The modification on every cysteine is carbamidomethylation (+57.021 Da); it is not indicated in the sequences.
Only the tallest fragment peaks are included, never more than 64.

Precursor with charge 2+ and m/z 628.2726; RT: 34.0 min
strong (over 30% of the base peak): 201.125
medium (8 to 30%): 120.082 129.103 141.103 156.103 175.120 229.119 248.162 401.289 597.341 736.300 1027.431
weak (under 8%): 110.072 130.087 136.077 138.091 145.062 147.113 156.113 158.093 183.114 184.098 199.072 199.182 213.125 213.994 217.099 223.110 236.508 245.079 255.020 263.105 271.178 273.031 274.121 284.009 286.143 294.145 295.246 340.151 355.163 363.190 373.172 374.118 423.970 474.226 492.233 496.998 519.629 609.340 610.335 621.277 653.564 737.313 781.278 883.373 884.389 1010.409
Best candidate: DIGSFDEEDTK
Chance of being right: 99%
Not ruled out: nothing close
Modified residues: none; Formula: C52H78N12O24; Theoretical neutral mass: 1254.5252 Da; Bonds covered: 9 of 10; Order not fixed by the main ion series: D1-I2
Fragment matches:
120.082: Imm-F
129.103: y(1)-H2O
130.087: y(1)-NH3
145.062: internal-GS
147.113: y(1)
201.125: a(2)
229.119: b(2)
245.079: internal-DE
248.162: y(2)
263.105: internal-FD
286.143: b(3)
355.163: b(4)-H2O
363.190: y(3)
373.172: b(4)
374.118: internal-DEE
474.226: y(4)-H2O
492.233: y(4)
621.277: y(5)
736.300: y(6)
883.373: y(7)
1010.409: y(9)-NH3
1027.431: y(9)

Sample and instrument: organism=Homo sapiens. Fragmentation: HCD.